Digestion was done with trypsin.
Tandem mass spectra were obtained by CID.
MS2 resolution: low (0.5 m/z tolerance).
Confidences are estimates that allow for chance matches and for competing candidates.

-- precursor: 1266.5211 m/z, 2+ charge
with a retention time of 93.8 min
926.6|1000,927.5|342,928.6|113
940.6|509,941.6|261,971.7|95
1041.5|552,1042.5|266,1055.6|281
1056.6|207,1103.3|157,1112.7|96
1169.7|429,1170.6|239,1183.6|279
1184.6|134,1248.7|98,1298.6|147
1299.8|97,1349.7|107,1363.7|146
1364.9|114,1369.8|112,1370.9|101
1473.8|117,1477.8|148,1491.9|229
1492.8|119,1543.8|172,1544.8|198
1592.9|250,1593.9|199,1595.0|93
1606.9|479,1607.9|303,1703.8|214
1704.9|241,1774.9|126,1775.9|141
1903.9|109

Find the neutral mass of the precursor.
The neutral mass is 2531.028 Da, from (m/z − 1.00728) × 2.

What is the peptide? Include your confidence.
EVVSLTEAC[Carbamidomethyl]C[Propionamide]AEGADPDC[Carbamidomethyl]YDTR - 90%

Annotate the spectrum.
926.6,y7
1041.5,y8
1112.7,y9
1169.7,y10
1298.6,y11
1369.8,y12
1543.8,y13
1774.9,y15
1903.9,y16
1103.3,y19(2+)
1363.7,b12
1491.9,b14
1606.9,b15
971.7,b9-18
1473.8,b14-18
1703.8,y14 or b16
927.5,y7 13C
1042.5,y8 13C
1170.6,y10 13C
1299.8,y11 13C
1364.9,b12 13C
1370.9,y12 13C
1492.8,b14 13C
1544.8,y13 13C
1607.9,b15 13C
1775.9,y15 13C